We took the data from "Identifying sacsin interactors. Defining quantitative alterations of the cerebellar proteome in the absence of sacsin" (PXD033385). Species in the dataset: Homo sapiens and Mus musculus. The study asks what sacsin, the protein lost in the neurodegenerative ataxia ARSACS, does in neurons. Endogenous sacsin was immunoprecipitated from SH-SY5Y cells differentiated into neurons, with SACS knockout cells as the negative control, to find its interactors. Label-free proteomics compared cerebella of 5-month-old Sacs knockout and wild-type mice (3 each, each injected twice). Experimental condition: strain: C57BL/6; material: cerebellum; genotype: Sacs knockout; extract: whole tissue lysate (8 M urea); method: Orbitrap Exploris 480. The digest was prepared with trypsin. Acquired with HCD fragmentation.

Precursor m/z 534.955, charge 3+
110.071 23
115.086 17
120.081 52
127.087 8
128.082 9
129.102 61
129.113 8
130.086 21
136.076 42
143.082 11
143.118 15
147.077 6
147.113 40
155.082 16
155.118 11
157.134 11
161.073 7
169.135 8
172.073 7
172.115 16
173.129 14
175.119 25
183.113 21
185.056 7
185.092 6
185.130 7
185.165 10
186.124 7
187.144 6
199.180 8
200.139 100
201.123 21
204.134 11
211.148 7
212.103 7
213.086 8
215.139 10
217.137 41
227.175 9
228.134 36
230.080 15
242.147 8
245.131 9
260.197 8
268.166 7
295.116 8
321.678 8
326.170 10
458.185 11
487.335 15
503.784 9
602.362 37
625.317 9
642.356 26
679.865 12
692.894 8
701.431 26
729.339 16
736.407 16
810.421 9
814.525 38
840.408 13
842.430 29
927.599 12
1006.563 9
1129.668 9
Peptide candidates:
1) MLDNDSILVDAIRK | 99%
Calculated mass: 1601.8447 Da
Intensity explained: 40%
Bond coverage: 9 of 13
Observed mass: 1601.843 Da
Order not shown by the fragments: D3-N4, D5-S6, A11-R13
Peak assignments: 129.102 is y1-H2O | 129.113 is Imm-R | 130.086 is y1-NH3 | 147.113 is y1 | 200.139 is y3-NH3++ | 217.137 is a2 | 245.131 is b2 | 458.185 is LDND internal | 487.335 is y4 | 602.362 is y5 | 679.865 is y12++ | 701.431 is y6 | 736.407 is y13++ | 814.525 is y7 | 927.599 is y8 | 1129.668 is y10